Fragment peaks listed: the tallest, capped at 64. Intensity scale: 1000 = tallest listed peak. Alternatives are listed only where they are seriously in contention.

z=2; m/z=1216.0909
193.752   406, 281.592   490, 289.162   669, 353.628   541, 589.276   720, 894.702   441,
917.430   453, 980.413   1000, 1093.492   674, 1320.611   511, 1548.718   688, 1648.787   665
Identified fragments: 289.162 [y2 +NR], 589.276 [y5 +NAD], 980.413 [y8 +NNY], 1093.492 [y9 +I], 1320.611 [y11 +NL], 1548.718 [y13 +NN]
Proposed sequence: SGAINNNIVNNNLINNYNADNR
Confidence in the match: highly likely, 90%
Share of listed intensity explained: 59%; Cleavages seen: 6 of 21; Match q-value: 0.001; Observed mass: 2430.167 Da; Order not fixed by the main ion series: S1-V9, N12-L13, N15-Y17, N18-D20, N21-R22

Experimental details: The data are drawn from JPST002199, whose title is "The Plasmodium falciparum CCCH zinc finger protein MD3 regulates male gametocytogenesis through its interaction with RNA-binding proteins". Recorded for this sample: organism: Plasmodium falciparum. Cleavage enzyme: trypsin. Fragmentation | HCD.